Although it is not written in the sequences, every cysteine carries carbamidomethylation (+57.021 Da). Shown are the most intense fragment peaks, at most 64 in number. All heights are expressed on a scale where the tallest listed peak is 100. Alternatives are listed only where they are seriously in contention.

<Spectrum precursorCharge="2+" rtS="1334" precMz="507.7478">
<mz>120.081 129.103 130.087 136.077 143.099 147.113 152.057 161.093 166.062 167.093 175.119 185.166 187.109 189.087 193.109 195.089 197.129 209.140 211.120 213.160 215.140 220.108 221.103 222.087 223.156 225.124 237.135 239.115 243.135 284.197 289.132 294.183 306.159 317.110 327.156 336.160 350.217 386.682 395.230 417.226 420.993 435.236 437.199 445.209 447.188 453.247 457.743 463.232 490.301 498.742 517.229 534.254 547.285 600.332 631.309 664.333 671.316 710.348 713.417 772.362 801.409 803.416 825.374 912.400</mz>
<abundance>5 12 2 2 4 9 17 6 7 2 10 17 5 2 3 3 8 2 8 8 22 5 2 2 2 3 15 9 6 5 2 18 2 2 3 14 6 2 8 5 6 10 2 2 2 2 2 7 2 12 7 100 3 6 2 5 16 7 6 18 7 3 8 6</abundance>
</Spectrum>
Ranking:
#1 ELTHPMMR (prob. 99%)
Modifications: none
Molecular formula: C42H71N13O12S2
Mass error: +2.4 ppm
Share of listed intensity explained: 48%
Backbone bonds with an ion: 6 of 7
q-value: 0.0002
Protein match: 3-oxoacyl-[acyl-carrier-protein] reductase (fabG, Q57EQ9)
Position in protein: 121-128
Stretches of unproven order: E1-L2
Marked peaks:
175.119: y1
306.159: y2
437.199: y3
534.254: y4
671.316: y5
336.160: y5(2+)
772.362: y6
386.682: y6(2+)
243.135: b2
289.132: y2-NH3
517.229: y4-NH3
225.124: b2-H2O
463.232: b4-H2O
215.140: a2
498.742: parent-H2O(2+)
211.120: internal TH-CO
221.103: internal TH-H2O
239.115: internal TH

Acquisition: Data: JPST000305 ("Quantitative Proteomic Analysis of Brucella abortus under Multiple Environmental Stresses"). Species: Brucella abortus. Brucella abortus was exposed for 3 h to seven single stresses (serum, nutrient starvation, acid/heat/salt/osmotic, peroxide/nitric oxide, oxygen deficiency, iron limitation, polymyxin B) and a combined multi-stress, then compared with a control grown in tryptic soy broth. Label-free proteomics quantified the proteome changes, with two biological and two technical replicates per condition. Sample details: strain: 104-M; material: cells. Digestion enzyme: trypsin. Acquired on Q Exactive.